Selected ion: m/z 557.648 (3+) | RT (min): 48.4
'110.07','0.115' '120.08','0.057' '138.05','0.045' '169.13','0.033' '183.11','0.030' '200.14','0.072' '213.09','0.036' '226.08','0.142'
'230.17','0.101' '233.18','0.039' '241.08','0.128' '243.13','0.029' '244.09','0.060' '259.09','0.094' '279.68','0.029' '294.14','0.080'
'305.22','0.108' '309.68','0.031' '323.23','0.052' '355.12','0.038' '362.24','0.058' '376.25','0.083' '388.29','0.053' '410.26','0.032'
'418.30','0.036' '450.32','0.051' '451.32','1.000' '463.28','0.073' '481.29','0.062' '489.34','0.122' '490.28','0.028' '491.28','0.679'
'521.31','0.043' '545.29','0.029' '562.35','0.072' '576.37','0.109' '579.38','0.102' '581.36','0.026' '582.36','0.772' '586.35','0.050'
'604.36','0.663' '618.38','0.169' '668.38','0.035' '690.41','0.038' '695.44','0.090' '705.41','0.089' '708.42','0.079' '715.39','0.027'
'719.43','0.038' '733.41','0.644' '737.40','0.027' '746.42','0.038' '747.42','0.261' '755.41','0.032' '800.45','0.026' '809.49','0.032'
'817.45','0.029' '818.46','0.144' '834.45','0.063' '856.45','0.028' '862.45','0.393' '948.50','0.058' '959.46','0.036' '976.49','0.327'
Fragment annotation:
451.32  y1
582.36  y2
695.44  y3
809.49  y4
362.24  b1
491.28  b2
604.36  b3
733.41  b4
862.45  b5
976.49  b6
586.35  b3-H2O
715.39  b4-H2O
959.46  b6-NH3
463.28  a2
576.37  a3
705.41  a4
834.45  a5
948.50  a6
226.08  internal-EN-H2O
241.08  internal-EE-H2O
243.13  internal-EI
244.09  internal-EN
259.09  internal-EE
305.22  intact tag
Call: (tmtpro)-GEIEENLMK(tmtpro)
Posterior probability: 99%
Elemental formula: C60[13C]14H125N13[15N]4O23S; Calculated mass: 1669.9206 Da; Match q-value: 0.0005; Taxon: Homo sapiens; Residues whose order the peaks leave open: none

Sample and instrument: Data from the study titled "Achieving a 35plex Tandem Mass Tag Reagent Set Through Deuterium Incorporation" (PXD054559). Material from Homo sapiens was analysed. Recorded for this sample: material: cells. The peptides come from proteins digested with trypsin. Frag. method: HCD.